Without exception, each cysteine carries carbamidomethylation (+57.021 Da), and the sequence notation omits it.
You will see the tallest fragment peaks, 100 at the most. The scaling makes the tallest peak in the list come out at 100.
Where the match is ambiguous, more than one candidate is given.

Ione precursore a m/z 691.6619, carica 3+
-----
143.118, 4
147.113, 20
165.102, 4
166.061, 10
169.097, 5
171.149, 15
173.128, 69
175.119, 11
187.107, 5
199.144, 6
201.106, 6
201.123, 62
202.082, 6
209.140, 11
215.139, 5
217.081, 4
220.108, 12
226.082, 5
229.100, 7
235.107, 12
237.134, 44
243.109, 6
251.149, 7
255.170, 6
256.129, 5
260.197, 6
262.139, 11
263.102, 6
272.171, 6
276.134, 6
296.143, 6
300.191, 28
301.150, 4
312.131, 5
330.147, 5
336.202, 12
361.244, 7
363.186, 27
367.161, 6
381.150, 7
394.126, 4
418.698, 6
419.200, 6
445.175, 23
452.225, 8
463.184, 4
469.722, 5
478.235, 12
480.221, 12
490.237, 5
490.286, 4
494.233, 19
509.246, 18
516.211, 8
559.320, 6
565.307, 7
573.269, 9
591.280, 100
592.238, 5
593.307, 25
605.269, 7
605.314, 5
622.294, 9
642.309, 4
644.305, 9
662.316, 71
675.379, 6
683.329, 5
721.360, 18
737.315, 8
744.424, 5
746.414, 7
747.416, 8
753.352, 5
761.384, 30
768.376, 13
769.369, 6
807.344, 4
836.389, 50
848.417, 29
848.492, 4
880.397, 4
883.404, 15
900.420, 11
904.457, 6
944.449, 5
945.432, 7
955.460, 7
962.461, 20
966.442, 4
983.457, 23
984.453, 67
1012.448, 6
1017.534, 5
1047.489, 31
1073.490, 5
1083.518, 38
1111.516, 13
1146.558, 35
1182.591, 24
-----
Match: VDQHLQDFQNSVAPMTDK
How sure: 99%
Modified residues: none
Formula: C88H137N25O31S
Monoisotopic mass: 2071.9633 Da
Protein's organism: Dicentrarchus labrax
Residues whose order the peaks leave open: V1-H4
Fragment assignments:
147.113 y1+
187.107 a2+
262.139 y2+
296.143 y5++
301.150 internal NSV
330.147 internal PMT
363.186 y3+
381.150 internal DQH
418.698 b7++
419.200 b7++ isotope
445.175 internal PMTD
452.225 a4+
480.221 b4+
494.233 y4+
565.307 a5+
573.269 y5-H2O+
591.280 y5+
593.307 b5+
644.305 y6-H2O+
662.316 y6+
721.360 b6+
761.384 y7+
836.389 b7+
848.417 y8+
944.449 y9-H2O+
945.432 y9-NH3+
955.460 a8+
962.461 y9+
983.457 b8+
1073.490 y10-NH3+
1083.518 a9+
1111.516 b9+

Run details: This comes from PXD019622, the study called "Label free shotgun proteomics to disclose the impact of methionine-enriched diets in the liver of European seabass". The biological source of the sample is Dicentrarchus labrax. Sample conditions: material: liver; time: 85 days of feeding. Protein cleavage by trypsin. Spectra from Q Exactive.